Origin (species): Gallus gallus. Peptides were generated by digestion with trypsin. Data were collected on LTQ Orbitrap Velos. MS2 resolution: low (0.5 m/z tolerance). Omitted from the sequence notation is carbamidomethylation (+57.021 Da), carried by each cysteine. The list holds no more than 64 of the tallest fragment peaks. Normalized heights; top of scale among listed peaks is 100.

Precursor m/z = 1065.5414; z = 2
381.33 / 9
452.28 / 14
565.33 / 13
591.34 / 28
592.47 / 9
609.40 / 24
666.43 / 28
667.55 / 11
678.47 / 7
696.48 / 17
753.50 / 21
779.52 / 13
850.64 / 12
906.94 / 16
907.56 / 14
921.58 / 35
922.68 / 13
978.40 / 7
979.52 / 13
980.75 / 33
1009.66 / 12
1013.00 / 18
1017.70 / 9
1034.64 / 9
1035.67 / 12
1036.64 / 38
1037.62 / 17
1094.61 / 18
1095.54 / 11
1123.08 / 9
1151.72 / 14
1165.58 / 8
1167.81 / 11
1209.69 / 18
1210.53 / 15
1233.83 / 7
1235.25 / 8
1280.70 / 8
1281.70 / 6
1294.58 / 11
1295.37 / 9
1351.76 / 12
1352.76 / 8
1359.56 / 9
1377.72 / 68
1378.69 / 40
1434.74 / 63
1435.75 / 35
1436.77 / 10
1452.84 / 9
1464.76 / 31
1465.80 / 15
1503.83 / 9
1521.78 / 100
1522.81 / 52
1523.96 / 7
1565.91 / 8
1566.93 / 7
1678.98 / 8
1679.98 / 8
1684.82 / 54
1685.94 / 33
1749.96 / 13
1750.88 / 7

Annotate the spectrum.
381.33,y3 +FSK
452.28,y4 +A
565.33,y5 +L
666.43,y6 +T
779.52,y7 +I
921.58,y9 +AA
1036.64,y10 +D
1151.72,y11 +D
1377.72,y13 +PE
1434.74,y14 +G
1521.78,y15 +S
1684.82,y16 +Y
906.94,y17^2 +K
980.75,y18^2 +F
609.40,b5
696.48,b6 +S
753.50,b7 +G
979.52,b9 +PE
1094.61,b10 +D
1209.69,b11 +D
1351.76,b13 +AA
1464.76,b14 +I
1565.91,b15 +T
1678.98,b16 +L
1749.96,b17 +A
1503.83,y15-18
591.34,b5-18
678.47,b6-18
850.64,y8 or b8
592.47,b5-18 isotope
667.55,y6 isotope
922.68,y9 isotope
1037.62,y10 isotope
1095.54,b10 isotope
1210.53,b11 isotope
1352.76,b13 isotope
1378.69,y13 isotope
1435.75,y14 isotope
1465.80,b14 isotope
1522.81,y15 isotope
1566.93,b15 isotope
1679.98,b16 isotope
1685.94,y16 isotope
1750.88,b17 isotope

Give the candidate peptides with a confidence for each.
#1 IGFKYSGPEDDAAITLAFSK - 99%

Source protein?
DNA topoisomerase 2-alpha (TOP2A, O42130), residues 637 to 656.

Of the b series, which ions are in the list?
b5, b6, b7, b9, b10, b11, b13, b14, b15, b16 and b17.

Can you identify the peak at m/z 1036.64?
For m/z 1036.64, the assignment is y10: the last 10 residues (DAAITLAFSK), charge 1+.